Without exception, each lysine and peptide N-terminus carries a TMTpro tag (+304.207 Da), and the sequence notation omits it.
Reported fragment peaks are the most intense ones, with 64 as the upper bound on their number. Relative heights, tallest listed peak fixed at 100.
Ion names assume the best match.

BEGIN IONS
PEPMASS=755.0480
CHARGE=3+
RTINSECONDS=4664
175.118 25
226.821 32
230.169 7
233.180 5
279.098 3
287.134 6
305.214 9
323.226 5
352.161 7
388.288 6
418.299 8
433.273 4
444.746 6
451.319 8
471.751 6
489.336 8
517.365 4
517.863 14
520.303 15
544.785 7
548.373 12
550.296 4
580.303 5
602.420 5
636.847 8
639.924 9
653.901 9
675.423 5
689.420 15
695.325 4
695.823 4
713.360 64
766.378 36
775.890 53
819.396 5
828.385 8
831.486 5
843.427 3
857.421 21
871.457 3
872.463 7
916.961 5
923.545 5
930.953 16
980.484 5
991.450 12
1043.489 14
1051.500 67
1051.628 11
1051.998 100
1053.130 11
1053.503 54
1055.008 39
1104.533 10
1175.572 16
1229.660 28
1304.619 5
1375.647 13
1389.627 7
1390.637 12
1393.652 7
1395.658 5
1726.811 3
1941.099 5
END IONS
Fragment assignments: y1 (175.12), y2-NH3 (287.13), whole tag (305.21), b2 (433.27), b6^2 (444.75), b7-NH3^2 (471.75), b3 (520.30), b8^2 (544.79), y4 (550.30), b9^2 (580.30), b10^2 (636.85), y5 (713.36), y12^2 (766.38), b12^2 (775.89), y6 (828.39), b13^2 (857.42), b6-NH3 (871.46), b14^2 (930.95), b15^2 (980.48), y7 (991.45), y8 (1104.53), y9 (1175.57), y10 (1304.62), y11 (1375.65), y14-NH3 (1726.81)
Putative IDs:
1. GASPDRAEALYDYFVER [near certain]
Elemental formula: C95[13C]7H152N24[15N]2O32
Precursor mass error: -0.9 ppm
Intensity explained: 39%
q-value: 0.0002
Measured neutral mass: 2262.122 Da
Residues the ladder does not order: G1-A2, P4-D5

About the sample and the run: Digestion: trypsin. Mass spectrometer: Orbitrap Fusion Lumos.